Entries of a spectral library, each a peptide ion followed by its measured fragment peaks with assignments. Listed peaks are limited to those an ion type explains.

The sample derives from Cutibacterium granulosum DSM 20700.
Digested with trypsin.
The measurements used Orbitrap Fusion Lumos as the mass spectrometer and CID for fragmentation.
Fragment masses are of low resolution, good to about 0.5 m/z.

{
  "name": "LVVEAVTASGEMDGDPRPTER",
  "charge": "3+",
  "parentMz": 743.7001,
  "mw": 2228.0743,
  "productMz": [378.4, 512.4, 611.4, 612.5, 673.2, 680.4, 712.5, 714.9, 724.1, 755.4, 759.6, 765.5, 783.4, 810.1, 859.7, 870.6, 895.1, 959.7, 1009.2],
  "i": [2195, 3574, 3772, 1631, 1666, 6298, 3100, 1691, 9730, 5107, 4011, 2474, 3232, 9999, 5722, 2073, 4614, 4343, 9828],
  "ion": ["y6^2", "b5", "b6", "b6 isotope", "y19^3", "y12^2 or b14^2", "b7", "y13-18^2", "y13^2", "y6", "y14^2", "b8-18", "b8", "y15^2", "y16^2", "b9 or y7", "y17^2", "y18^2", "y19^2"]
}
Chance of being right: 0.99